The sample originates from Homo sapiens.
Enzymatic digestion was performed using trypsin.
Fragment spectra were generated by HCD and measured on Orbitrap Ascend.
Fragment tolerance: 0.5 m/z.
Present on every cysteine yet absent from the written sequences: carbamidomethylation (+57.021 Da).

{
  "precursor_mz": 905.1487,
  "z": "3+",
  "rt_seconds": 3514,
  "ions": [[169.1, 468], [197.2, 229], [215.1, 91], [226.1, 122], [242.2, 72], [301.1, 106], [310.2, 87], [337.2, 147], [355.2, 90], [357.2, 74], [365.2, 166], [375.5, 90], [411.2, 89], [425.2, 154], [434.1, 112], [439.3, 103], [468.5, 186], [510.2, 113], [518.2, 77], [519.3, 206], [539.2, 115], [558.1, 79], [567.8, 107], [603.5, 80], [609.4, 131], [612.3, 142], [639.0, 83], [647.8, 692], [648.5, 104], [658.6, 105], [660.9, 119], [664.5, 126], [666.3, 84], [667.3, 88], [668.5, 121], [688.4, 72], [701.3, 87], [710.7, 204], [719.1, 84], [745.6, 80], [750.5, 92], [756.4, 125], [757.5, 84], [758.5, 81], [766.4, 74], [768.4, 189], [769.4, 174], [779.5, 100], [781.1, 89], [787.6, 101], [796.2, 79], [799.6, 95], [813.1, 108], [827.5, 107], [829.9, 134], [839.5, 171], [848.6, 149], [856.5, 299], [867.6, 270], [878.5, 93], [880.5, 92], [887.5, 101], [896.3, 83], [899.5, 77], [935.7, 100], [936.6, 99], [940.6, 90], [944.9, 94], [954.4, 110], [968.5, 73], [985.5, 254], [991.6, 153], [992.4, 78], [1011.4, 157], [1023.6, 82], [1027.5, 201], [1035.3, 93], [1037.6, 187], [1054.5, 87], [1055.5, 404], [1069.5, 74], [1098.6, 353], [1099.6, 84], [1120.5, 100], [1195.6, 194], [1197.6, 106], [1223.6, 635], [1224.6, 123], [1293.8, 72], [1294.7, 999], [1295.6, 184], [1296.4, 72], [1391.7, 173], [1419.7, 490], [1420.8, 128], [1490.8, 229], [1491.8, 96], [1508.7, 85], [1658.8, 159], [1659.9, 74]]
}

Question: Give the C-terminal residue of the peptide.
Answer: K = lysine.

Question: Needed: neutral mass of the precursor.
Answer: 2712.424 Da, the result of (m/z minus 1.00728) times 3.

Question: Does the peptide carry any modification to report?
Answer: Yes, it carries a heavy SILAC label on R1 and a heavy SILAC label on K26.

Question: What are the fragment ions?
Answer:
  226.1 y2 +AK(+8.01)
  355.2 y3 +E
  668.5 y6 +EAI
  856.5 y8 +ST
  985.5 y9 +E
  1098.6 y10 +I
  1197.6 y11 +V
  1294.7 y12 +P
  647.8 y12++
  1490.8 y14 +PV
  1658.8 y16 +PA
  829.9 y16++
  880.5 y17++ +T
  667.3 b6
  768.4 b7 +T
  867.6 b8 +V
  954.4 b9 +S
  1055.5 b10 +T
  1223.6 b12 +PA
  612.3 b12++
  660.9 b13++ +P
  1419.7 b14 +V
  710.7 b14++
  1023.6 b20++
  337.2 y3-H2O
  968.5 y9-NH3
  688.4 y13-H2O++
  1037.6 b10-H2O
  799.6 b16-H2O++
  1027.5 a10
  1195.6 a12
  539.2 b5 or y5
  899.5 prec-H2O+++
  1099.6 y10 iso1
  1224.6 b12 iso1
  1295.6 y12 iso1
  1420.8 b14 iso1
  1491.8 y14 iso1
  1659.9 y16 iso1

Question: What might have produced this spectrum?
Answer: R(+10.01)PSTSQTVSTPAPVPVIESTEAIEAK(+8.01)
Certainty: 0.99